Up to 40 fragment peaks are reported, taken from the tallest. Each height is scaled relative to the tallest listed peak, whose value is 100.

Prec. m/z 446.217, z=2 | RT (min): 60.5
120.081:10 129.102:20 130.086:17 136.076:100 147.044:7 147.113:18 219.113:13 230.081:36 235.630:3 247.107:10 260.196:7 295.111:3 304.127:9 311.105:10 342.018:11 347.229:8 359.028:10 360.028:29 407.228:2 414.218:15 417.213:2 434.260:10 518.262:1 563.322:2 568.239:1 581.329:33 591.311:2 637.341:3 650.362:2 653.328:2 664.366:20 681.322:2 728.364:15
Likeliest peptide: YM(ox)FSSLK
Assignment confidence: 0.99
Modifications: oxidation on M2
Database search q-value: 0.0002
Protein match: X-ray repair cross-complementing protein 5 (XRCC5, P13010)
Protein's organism: Homo sapiens
Neutral mass: 890.419 Da
Residues the ladder does not order: none
Marked peaks: imm(Y) at 136.076, y5 at 581.329, y6-CH4SO at 664.366, y1-H2O at 129.102, y1 at 147.113, y1-NH3 at 130.086, y6 at 728.364, p-CH4SO 2+ at 414.218, y4 at 434.260, imm(F) at 120.081, b2 at 311.105, b2-CH4SO at 247.107, y3 at 347.229, y2 at 260.196, int. M(ox)F at 295.111, b6-CH4SO at 681.322, y5-H2O at 563.322, b5-CH4SO at 568.239

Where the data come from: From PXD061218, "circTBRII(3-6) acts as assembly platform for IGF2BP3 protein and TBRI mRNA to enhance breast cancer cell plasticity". Derived from Homo sapiens. Protease used: trypsin. Instrument: Orbitrap Exploris 480 (fragmentation by HCD).